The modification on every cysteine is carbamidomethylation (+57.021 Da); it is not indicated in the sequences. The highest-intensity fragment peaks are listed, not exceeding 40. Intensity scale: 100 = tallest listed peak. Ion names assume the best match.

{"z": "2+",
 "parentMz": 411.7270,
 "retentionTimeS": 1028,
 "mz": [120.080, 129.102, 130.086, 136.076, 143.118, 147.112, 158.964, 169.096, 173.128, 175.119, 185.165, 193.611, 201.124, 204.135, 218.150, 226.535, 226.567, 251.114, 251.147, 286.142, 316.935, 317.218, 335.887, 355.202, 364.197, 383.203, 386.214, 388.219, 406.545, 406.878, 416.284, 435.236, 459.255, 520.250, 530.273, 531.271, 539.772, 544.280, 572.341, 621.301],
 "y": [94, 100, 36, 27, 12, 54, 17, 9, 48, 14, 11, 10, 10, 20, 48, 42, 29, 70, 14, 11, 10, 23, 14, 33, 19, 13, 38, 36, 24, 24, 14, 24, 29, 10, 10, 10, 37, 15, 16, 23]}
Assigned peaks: 147.112 is y1 | 204.135 is y2 | 388.219 is y4 | 459.255 is y5 | 572.341 is y6 | 355.202 is y7²⁺ | 251.114 is b2 | 364.197 is b3 | 435.236 is b4 | 129.102 is y1-H2O | 130.086 is y1-NH3
Ranked matches:
#1 (ac)-AHLAPSGK: almost certain
Mods: acetylation on the N-terminus
Molecular formula: C36H59N11O11
Intensity explained: 40%
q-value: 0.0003
Precursor neutral mass: 821.439 Da
Residues the ladder does not order: P5-S6

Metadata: The sample was sourced from Fomitopsis pinicola. Protease for the digest: trypsin. Measurements were performed with Orbitrap Exploris 480 as the instrument.